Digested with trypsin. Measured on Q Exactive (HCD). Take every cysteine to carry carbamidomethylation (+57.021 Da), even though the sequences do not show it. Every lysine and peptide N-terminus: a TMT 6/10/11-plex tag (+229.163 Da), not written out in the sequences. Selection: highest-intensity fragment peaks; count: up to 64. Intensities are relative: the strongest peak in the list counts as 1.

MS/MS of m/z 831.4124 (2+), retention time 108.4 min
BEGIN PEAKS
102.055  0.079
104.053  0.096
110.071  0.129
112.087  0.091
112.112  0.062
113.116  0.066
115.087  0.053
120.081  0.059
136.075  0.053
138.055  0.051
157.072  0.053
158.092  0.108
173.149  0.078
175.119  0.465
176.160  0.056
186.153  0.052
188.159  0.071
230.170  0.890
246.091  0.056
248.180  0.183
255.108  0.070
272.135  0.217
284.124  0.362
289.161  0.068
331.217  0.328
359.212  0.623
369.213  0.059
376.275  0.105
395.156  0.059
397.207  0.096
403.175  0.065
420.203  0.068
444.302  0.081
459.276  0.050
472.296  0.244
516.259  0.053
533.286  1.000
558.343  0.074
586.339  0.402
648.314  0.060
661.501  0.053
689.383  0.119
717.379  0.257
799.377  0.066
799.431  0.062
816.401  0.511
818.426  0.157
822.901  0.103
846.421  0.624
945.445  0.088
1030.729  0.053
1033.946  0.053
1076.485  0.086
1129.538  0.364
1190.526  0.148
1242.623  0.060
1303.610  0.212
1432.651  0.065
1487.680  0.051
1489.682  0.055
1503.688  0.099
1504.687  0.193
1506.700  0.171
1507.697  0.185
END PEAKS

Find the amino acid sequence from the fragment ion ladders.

The uncharged mass of the precursor at m/z 831.4124 (2+) is 1660.810 Da.

With water plus a proton (19.018) as the starting point, the y ladder from the C-terminus reads:
y1 175.119: +156.101 = R
y2 289.161: +114.042 = N
y3 420.203: +131.042 = M
y4 533.286: +113.083 = L/I
y5 648.314: +115.028 = D
y7 816.401: +168.087 = possibly A + P (order not shown)
y8 945.445: +129.044 = E
y9 1076.485: +131.040 = M
y10 1190.526: +114.041 = N
y11 1303.610: +113.084 = L/I
Going from the last y ion to the whole peptide (MH+): 358.21 = E with the terminal +229.16

Reading from the N-terminal end, the b series starts at a proton (1.007):
b1 359.212: +358.205 = E with the terminal +229.16
b2 472.296: +113.084 = L/I
b3 586.339: +114.043 = N
b4 717.379: +131.040 = M
b5 846.421: +129.042 = E
b 1129.538: +283.117 = possibly P + W (order not shown)
b 1242.623: +113.085 = L/I
Remaining mass between the last b ion and MH+ - H2O: 401.18 = a gap, not read here

Together the steps give ELNME<168.087>DLMNR, with each open stretch written as its mass. L is written for L/I.

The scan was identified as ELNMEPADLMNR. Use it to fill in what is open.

168.087: PA, 168.090 by calculation
Whole peptide: calculated 1660.812 Da, measured 1660.810.

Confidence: 99%
Ion assignments: 102.055 = Imm-E, 104.053 = Imm-M, 112.087 = Imm-R-17, 158.092 = y1-17, 175.119 = y1, 230.170 = tag ion, 246.091 = int NM, 272.135 = y2-17, 284.124 = int PAD, 289.161 = y2, 331.217 = a1, 359.212 = b1, 397.207 = int PADL, 403.175 = y3-17, 420.203 = y3, 444.302 = a2, 472.296 = b2, 516.259 = y4-17, 533.286 = y4, 558.343 = a3, 586.339 = b3, 648.314 = y5, 689.383 = a4, 717.379 = b4, 799.377 = y7-17, 816.401 = y7, 818.426 = a5, 822.901 = precursor-17^2, 846.421 = b5, 945.445 = y8, 1076.485 = y9, 1129.538 = b8, 1190.526 = y10, 1242.623 = b9, 1303.610 = y11